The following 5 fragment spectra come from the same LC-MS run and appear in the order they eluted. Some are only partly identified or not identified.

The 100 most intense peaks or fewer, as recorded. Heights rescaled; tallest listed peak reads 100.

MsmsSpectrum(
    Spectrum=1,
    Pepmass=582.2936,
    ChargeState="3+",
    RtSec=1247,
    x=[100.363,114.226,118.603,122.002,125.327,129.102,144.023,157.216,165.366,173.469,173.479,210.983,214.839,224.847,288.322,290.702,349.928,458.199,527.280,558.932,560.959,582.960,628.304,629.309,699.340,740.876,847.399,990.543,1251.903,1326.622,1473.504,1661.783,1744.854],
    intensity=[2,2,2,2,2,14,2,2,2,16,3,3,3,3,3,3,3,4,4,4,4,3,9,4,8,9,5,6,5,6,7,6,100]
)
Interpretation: ERGDAVAKASKETHVM(+15.99), probability 0.90
Precursor mass error: +0.9 ppm | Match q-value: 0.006 | Residues the ladder does not order: E1-D4, A5-V6, K8-A9, S10-H14, V15-M16
Fragment matches: 847.399 y7+, 458.199 b4+, 628.304 b6+, 699.340 b7+, 740.876 b14++, 560.959 precursor-CH4SO+++, 1744.854 precursor+, 629.309 b6+ iso1

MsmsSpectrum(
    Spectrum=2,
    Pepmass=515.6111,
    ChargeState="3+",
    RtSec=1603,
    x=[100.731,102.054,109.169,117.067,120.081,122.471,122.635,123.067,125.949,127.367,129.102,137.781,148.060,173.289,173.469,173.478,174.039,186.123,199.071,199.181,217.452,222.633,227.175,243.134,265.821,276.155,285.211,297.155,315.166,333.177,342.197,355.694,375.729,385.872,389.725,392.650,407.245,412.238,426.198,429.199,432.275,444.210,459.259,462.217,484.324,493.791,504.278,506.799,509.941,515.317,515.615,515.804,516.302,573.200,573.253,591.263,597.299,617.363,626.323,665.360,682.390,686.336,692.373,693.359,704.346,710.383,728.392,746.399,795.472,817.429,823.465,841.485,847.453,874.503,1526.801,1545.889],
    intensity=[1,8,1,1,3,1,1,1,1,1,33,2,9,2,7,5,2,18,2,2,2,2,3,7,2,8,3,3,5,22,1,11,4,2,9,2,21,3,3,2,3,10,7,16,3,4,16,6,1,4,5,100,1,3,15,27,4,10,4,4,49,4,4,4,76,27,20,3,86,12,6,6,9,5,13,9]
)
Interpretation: EDKKNIILEEGKE, probability 0.99
Precursor mass error: +1.4 ppm | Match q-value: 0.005 | Residues the ladder does not order: E1-I6
Fragment matches: 148.060 y1+, 276.155 y2+, 333.177 y3+, 462.217 y4+, 591.263 y5+, 704.346 y6+, 817.429 y7+, 728.392 b6+, 315.166 y3-H2O+, 444.210 y4-H2O+, 573.253 y5-H2O+, 686.336 y6-H2O+, 597.299 b5-H2O+, 710.383 b6-H2O+, 355.694 b6-H2O++, 823.465 b7-H2O+, 412.238 b7-H2O++, 102.054 a1+, 186.123 internal GK, 199.181 internal II-CO, 227.175 internal II, 243.134 internal LE, 429.199 internal LEEG, 484.324 internal KKNI

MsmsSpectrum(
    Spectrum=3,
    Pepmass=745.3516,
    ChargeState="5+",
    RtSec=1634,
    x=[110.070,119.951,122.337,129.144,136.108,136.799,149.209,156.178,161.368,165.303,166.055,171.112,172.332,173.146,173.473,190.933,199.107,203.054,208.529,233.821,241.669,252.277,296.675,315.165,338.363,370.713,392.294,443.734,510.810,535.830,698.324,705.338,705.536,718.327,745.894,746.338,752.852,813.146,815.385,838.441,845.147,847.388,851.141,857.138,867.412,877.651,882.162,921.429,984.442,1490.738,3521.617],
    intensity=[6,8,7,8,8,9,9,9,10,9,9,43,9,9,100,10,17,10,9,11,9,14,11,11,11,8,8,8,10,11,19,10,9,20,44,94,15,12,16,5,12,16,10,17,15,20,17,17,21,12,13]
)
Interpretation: no reliable match

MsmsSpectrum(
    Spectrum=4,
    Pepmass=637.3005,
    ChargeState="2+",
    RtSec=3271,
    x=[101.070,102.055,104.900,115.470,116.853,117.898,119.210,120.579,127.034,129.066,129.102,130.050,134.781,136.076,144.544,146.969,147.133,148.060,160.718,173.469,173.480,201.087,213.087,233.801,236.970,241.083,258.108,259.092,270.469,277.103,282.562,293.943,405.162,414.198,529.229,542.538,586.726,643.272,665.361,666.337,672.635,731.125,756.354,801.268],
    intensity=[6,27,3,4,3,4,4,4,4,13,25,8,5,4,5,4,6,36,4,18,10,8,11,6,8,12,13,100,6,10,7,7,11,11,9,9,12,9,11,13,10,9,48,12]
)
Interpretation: VGEQDGGLIGAEE, probability 0.99
Precursor mass error: +2.4 ppm | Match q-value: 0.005 | Residues the ladder does not order: V1-Q4, G10-A11
Fragment matches: 148.060 y1+, 277.103 y2+, 405.162 y4+, 414.198 b4+, 529.229 b5+, 643.272 b7+, 756.354 b8+, 130.050 y1-H2O+, 259.092 y2-H2O+, 129.102 a2+, 129.066 internal GA, 201.087 internal AE, 258.108 internal EQ, 101.070 Q immonium, 102.055 E immonium

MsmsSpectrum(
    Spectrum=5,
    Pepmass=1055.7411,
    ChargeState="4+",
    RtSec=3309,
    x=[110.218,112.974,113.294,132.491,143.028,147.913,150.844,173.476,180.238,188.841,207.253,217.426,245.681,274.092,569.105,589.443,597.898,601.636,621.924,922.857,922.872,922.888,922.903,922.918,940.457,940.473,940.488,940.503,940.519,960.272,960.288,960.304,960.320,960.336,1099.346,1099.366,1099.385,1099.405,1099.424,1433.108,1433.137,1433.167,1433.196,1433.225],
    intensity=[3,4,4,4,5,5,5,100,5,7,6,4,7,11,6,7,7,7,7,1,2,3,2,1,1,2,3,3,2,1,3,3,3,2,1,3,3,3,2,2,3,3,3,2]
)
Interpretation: no confident match

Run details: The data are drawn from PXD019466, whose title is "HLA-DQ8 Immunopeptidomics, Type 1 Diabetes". The biological material was derived from Homo sapiens. Cells lysed, HLA-DQ purified with anti-DQ antibody (SPV-L3), peptides eluted with acetic acid, RP-HPLC fractionated, concatenated fractions analysed by nanoLC on Orbitrap Fusion, data-dependent acquisition. Data were acquired on peptides that had not been treated with a protease. Spectrometer: Orbitrap Fusion.